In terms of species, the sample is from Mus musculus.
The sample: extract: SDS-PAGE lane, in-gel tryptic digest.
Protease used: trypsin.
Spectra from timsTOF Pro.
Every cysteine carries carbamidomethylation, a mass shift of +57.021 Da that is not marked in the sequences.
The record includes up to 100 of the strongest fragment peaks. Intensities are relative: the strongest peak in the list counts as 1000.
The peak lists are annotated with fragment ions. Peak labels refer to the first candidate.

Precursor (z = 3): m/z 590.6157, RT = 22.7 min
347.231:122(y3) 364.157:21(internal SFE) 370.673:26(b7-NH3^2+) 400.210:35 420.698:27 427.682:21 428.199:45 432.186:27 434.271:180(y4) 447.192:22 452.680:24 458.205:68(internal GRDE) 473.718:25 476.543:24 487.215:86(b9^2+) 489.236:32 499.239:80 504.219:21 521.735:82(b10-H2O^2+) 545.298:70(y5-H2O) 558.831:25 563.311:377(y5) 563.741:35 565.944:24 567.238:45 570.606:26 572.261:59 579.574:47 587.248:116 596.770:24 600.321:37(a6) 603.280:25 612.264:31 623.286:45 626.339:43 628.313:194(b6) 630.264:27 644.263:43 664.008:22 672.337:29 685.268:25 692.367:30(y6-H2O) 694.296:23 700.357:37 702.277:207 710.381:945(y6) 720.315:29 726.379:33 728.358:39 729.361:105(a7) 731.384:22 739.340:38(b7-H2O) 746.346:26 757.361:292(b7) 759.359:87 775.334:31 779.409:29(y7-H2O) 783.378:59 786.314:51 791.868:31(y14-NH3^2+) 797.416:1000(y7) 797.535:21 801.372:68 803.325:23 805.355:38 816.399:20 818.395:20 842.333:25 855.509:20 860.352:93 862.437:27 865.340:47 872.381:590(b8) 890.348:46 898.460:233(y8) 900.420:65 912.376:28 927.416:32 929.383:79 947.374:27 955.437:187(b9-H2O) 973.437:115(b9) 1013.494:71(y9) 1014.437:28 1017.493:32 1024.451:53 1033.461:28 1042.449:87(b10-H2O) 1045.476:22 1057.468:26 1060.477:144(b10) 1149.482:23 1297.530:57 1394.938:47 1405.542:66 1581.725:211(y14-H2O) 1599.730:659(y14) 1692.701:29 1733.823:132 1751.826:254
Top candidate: GLGRDEEDTSFESLSK - confident, 99%
Modifications: none | Formula: C73H116N20O31 | Monoisotopic mass: 1768.8115 Da | Error: +7.8 ppm | Share of listed intensity explained: 65% | Bond coverage: 9 of 15 | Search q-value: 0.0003 | From protein: TRAF family member-associated NF-kappa-B activator (Tank, P70347) | Protein positions: 249-264 | Stretches of unproven order: G1-L2, G3-E6, L14-K16